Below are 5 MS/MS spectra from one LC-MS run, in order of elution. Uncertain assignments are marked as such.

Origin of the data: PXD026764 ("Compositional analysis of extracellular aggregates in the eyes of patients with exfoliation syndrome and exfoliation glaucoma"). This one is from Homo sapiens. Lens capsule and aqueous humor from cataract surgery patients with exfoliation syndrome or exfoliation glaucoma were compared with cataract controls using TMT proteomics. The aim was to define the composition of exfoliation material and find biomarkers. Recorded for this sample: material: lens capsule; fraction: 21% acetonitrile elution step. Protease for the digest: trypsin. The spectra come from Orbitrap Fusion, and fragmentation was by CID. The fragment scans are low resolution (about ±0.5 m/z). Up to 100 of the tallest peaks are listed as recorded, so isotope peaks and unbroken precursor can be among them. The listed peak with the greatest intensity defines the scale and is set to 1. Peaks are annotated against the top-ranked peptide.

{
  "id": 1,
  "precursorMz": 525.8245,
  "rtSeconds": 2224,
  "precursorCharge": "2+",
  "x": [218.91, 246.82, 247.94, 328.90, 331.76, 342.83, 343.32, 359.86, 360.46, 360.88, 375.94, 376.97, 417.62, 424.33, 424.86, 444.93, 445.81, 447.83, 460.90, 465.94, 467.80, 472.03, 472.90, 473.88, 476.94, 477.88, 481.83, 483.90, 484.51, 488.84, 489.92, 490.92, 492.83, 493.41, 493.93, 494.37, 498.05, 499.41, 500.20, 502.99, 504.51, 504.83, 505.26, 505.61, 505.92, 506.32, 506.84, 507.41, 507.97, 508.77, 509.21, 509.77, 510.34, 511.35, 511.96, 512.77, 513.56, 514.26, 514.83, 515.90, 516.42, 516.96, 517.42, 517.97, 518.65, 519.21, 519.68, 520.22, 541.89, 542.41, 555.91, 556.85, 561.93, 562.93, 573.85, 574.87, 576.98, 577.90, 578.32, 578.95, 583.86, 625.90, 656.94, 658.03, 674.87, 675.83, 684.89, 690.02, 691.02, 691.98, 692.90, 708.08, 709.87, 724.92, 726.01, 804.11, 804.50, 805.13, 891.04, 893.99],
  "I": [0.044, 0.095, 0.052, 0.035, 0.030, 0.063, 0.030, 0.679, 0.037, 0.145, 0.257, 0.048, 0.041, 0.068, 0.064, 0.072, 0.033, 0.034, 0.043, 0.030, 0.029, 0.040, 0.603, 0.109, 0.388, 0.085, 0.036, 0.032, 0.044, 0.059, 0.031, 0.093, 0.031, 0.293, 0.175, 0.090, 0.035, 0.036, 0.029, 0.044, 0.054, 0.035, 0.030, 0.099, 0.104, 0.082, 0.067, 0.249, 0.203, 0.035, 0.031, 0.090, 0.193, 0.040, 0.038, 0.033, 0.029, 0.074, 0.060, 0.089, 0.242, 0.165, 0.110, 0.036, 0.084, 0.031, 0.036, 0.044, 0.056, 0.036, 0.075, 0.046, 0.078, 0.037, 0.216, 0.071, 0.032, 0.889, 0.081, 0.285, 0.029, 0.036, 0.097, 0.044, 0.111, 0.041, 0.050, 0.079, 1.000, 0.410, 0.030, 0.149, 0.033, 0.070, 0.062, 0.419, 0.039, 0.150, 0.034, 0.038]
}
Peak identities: y1 375.94, y2 476.94, y3 577.90, y4 691.02, y5 804.11, b2 246.82, b3 359.86, b4 472.90, b5 573.85, b5-H2O 555.91, b6-H2O 656.94, a3 331.76, p-H2O²⁺ 516.42, y1 iso1 376.97, b4 iso1 473.88, y2 iso1 477.88, b5 iso1 574.87, b6-H2O iso1 658.03, y4 iso1 691.98
Sequence: M[Oxidation]VIITTK[TMT6plex] - probable
Modifications: oxidation on M1 and a TMT 6/10/11-plex tag on K7
Formula: C44[13C]4H88N9[15N]O13S
Share of listed intensity explained: 51%
Backbone bonds with an ion: 5 of 6

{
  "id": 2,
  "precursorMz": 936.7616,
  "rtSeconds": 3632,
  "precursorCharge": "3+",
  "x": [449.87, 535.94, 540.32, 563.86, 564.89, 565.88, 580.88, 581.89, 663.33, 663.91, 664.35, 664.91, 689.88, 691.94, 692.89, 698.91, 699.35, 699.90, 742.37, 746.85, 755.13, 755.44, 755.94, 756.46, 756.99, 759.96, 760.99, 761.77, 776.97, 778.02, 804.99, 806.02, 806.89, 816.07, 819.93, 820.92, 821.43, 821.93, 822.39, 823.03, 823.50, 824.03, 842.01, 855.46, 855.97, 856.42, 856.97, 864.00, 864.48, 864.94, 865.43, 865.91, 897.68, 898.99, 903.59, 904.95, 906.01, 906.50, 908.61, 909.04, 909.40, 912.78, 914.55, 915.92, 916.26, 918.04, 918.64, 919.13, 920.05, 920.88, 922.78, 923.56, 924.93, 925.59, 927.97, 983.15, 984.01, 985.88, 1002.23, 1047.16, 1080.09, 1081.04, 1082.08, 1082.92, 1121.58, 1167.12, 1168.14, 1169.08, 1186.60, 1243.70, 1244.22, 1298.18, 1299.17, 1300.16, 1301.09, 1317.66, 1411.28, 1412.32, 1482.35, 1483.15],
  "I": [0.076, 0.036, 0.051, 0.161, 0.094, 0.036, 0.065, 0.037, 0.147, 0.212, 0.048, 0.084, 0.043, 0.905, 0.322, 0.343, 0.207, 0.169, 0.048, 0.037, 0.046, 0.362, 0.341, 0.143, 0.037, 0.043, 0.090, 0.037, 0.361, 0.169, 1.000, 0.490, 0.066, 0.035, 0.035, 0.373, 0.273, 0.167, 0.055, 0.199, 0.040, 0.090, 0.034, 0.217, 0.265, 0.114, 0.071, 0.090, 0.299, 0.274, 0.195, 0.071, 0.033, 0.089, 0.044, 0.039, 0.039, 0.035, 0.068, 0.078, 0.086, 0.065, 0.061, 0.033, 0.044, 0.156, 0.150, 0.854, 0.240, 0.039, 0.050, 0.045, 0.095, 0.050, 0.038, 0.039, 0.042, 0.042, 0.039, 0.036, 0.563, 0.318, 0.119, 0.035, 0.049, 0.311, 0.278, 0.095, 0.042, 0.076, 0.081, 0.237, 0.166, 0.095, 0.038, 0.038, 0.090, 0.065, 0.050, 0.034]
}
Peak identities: y8 983.15, y9 1080.09, y10 1167.12, y11 1298.18, y12 1411.28, y13 1482.35, b7 898.99, b12²⁺ 663.91, b13²⁺ 698.91, b14²⁺ 755.44, b15²⁺ 820.92, b16²⁺ 864.48, b23²⁺ 1244.22, y7-NH3 909.04, y9 iso1 1081.04, y10 iso1 1168.14, y11 iso1 1299.17, y12 iso1 1412.32
Sequence: [TMT6plex]-MHTGAGDQGGGQALMSPGSC[Carbamidomethyl]LEDFR - confident
Modifications: a TMT 6/10/11-plex tag on the N-terminus and carbamidomethylation on C20
Formula: C112[13C]4H183N34[15N]O40S3
Share of listed intensity explained: 27%
Backbone bonds with an ion: 8 of 24

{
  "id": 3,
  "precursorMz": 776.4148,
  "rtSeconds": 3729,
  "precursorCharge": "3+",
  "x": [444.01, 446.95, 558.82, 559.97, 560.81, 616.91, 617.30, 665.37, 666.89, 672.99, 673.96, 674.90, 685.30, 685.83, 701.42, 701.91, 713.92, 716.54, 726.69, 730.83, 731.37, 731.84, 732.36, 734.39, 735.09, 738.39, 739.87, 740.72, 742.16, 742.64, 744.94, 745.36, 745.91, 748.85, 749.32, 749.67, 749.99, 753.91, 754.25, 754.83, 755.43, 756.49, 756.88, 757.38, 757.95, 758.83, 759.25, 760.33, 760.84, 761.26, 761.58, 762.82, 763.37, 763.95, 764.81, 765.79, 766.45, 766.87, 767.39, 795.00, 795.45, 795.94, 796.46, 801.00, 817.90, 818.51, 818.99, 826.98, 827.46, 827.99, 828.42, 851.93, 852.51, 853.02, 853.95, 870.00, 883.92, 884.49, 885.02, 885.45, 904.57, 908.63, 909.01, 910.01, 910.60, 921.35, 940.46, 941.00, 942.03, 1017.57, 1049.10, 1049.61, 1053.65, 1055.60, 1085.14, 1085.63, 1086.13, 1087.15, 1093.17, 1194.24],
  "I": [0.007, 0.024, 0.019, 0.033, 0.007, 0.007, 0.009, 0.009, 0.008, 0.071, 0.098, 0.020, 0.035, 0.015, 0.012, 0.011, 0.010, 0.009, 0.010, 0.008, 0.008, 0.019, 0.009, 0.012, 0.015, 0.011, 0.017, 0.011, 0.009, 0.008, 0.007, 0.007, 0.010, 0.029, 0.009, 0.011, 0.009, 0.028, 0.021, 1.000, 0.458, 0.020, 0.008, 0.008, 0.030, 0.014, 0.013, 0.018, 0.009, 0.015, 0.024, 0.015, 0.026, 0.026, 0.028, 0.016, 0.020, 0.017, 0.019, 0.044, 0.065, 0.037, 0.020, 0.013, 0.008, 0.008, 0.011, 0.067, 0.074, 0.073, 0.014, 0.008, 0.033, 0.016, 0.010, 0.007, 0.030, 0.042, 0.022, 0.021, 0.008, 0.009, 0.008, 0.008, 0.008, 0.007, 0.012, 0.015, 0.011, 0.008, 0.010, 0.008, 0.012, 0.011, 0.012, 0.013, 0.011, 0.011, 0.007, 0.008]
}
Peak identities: y2 446.95, y3 559.97, y4 672.99, b4 673.96, b10-H2O²⁺ 754.83, y3 iso1 560.81, b4 iso1 674.90
Sequence: [TMT6plex]-TLN[Deamidated]DM[Oxidation]RQEYEQLIAK[TMT6plex] - possible; else [TMT6plex]-TLNDM[Oxidation]RQEYEQ[Deamidated]LIAK[TMT6plex] - unlikely; else [TMT6plex]-TLNDM[Oxidation]RQ[Deamidated]EYEQLIAK[TMT6plex] - unlikely
The site of the modification is ambiguous.

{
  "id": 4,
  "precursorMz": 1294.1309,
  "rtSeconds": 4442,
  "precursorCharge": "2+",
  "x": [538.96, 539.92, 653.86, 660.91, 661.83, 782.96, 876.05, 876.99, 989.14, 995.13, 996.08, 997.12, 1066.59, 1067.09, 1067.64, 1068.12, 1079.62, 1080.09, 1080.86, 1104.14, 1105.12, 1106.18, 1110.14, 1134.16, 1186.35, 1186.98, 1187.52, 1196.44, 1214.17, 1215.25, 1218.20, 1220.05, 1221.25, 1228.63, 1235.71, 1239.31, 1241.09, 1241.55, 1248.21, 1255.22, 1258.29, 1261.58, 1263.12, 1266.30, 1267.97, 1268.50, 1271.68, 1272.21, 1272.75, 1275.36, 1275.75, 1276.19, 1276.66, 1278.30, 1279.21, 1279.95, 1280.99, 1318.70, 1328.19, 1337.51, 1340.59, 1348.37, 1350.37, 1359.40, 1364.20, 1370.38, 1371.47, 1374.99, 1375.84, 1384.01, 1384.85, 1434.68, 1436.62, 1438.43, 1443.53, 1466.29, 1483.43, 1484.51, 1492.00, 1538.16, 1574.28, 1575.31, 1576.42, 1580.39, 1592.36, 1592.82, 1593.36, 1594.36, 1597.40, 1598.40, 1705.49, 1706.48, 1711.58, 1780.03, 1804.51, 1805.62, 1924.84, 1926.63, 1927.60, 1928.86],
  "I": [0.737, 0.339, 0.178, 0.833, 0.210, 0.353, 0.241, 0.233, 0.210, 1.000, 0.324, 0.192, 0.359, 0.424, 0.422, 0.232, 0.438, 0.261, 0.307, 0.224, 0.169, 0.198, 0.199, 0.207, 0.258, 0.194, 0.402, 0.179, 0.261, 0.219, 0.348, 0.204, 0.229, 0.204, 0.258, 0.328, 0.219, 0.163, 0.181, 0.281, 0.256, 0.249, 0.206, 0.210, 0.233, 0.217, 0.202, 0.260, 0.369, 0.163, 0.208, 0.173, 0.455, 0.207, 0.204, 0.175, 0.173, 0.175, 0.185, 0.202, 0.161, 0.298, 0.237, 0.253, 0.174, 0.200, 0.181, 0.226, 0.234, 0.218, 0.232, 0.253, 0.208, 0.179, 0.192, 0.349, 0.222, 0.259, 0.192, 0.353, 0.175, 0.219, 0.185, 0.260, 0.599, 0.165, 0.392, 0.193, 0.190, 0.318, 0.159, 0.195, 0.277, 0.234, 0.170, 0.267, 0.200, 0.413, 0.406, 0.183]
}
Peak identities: y2 538.96, y4 782.96, y6 995.13, y7 1110.14, y8 1239.31, y9 1370.38, y10 1484.51, y11 1598.40, y12 1711.58, y14 1927.60, b6 876.05, b7 989.14, b10 1348.37, b12 1592.36, b13 1705.49, b14 1804.51, y11-H2O 1580.39, b12-NH3 1575.31, y2 iso1 539.92, y6 iso1 996.08, y9 iso1 1371.47, b12-NH3 iso1 1576.42, b13 iso1 1706.48
Sequence: [TMT6plex]-TSQNSELNNMQ[Deamidated]DLVEDYK[TMT6plex] - possible; else [TMT6plex]-TSQNSELN[Deamidated]NMQDLVEDYK[TMT6plex] - unlikely; else [TMT6plex]-TSQN[Deamidated]SELNNMQDLVEDYK[TMT6plex] - unlikely; else [TMT6plex]-TSQNSELNN[Deamidated]MQDLVEDYK[TMT6plex] - unlikely
The site of the modification is ambiguous.

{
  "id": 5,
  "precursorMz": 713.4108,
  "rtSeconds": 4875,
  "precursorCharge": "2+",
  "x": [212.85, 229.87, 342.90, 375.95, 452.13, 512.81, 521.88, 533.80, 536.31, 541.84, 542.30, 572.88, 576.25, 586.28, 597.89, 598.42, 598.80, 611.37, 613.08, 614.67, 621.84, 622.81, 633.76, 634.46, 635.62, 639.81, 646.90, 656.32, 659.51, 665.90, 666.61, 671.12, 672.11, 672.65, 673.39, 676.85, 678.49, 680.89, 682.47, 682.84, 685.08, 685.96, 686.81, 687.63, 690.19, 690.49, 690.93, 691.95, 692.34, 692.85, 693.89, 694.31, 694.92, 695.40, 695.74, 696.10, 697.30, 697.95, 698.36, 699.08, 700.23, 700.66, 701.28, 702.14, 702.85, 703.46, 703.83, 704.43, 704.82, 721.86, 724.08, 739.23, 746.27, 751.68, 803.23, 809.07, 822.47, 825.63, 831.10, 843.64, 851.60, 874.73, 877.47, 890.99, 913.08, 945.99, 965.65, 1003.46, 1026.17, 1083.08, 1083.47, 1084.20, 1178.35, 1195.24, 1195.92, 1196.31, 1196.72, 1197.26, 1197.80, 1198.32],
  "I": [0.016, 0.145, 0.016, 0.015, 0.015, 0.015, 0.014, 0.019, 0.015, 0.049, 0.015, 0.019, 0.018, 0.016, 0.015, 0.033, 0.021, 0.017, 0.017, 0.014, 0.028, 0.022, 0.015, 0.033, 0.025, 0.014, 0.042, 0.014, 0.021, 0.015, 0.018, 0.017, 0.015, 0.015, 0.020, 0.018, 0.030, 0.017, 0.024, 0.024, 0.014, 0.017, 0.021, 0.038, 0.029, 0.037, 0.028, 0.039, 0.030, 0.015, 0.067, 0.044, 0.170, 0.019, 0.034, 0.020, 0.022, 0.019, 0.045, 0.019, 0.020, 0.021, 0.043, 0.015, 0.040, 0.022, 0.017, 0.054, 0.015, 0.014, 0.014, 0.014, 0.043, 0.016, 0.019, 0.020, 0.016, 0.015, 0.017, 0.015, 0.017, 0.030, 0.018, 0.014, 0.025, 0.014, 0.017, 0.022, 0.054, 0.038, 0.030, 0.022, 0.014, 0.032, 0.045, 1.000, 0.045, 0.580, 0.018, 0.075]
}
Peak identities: no ion series assigned
Sequence: no peptide assigned